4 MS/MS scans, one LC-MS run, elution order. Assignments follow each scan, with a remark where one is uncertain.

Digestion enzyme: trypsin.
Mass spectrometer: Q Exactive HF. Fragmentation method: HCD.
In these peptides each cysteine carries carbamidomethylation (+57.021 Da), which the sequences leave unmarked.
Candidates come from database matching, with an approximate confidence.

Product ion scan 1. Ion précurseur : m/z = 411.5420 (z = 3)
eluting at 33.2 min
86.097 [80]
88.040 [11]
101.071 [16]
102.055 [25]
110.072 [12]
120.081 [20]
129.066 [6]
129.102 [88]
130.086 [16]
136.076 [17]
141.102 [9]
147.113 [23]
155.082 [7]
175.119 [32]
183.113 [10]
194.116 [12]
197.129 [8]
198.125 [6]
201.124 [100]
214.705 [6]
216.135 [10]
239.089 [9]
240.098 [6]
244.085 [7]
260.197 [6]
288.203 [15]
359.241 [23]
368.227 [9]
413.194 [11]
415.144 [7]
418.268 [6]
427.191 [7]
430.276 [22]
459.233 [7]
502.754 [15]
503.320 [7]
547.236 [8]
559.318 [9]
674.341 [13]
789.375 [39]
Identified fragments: 86.097 -> imm. L/I, 88.040 -> a1, 102.055 -> imm. E, 175.119 -> y1, 198.125 -> internal SK-H2O, 201.124 -> a2, 216.135 -> internal SK, 288.203 -> y2, 359.241 -> y3, 430.276 -> y4, 459.233 -> y8++, 502.754 -> y9++, 559.318 -> y5, 674.341 -> y6, 789.375 -> y7
Best candidate: DLSKDDEAALR
Assignment confidence: firm
Alternatives: none in contention
Formula: C50H85N15O21 | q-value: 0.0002 | Precursor neutral mass: 1231.604 Da | Residues whose order the peaks leave open: D1-L2

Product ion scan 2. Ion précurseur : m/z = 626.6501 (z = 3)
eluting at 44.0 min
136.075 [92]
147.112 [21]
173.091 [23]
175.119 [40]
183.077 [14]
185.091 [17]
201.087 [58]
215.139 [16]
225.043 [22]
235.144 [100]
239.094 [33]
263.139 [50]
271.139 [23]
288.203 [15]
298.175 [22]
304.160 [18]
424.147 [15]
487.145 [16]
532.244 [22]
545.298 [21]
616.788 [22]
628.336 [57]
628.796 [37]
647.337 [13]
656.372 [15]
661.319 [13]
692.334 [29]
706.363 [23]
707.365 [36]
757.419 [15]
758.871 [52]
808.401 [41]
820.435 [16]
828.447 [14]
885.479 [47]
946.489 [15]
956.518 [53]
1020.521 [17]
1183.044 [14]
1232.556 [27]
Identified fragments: 175.119 -> y1, 215.139 -> a2, 288.203 -> y2, 545.298 -> y4, 616.788 -> b11++, 628.336 -> y5-H2O
Best candidate: EIWSGTDSTVRTEQLR
Assignment confidence: tentative
Alternatives: VYVGNLGNNGNKTELER picked at isotope +1, speculative
The evidence is split between these peptides.
Precursor neutral mass: 1876.928 Da

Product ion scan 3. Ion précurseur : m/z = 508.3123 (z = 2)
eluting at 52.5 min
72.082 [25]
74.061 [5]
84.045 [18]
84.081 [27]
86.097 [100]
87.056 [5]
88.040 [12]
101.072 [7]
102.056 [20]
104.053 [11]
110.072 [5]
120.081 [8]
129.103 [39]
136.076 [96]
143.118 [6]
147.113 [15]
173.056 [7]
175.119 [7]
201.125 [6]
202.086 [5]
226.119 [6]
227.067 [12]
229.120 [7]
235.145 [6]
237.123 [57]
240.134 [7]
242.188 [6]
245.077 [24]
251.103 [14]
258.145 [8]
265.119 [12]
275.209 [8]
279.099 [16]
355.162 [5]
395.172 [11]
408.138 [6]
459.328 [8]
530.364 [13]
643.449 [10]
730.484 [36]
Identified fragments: 72.082 -> imm. V, 84.045 -> imm. E-H2O, 84.081 -> imm. K-NH3, 86.097 -> imm. L/I, 102.056 -> a1, 129.103 -> y1-H2O, 147.113 -> y1, 240.134 -> b2-H2O, 258.145 -> b2, 275.209 -> y2, 459.328 -> y4
Best candidate: EKVAEALKK
Assignment confidence: tentative
Alternatives: none in contention
Precursor neutral mass: 1014.610 Da

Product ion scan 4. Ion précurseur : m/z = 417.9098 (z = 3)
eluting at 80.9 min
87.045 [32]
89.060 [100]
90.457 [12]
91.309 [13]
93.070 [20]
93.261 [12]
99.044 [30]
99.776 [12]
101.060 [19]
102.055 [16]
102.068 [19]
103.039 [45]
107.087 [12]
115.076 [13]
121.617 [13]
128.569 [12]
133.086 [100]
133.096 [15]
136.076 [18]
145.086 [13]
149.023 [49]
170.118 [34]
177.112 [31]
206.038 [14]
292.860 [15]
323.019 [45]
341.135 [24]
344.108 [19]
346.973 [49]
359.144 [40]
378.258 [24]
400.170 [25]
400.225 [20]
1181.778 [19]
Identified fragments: 145.086 -> y2++
Best candidate: TTLLNHVLANR
Assignment confidence: tentative
Alternatives: none in contention
Precursor neutral mass: 1250.708 Da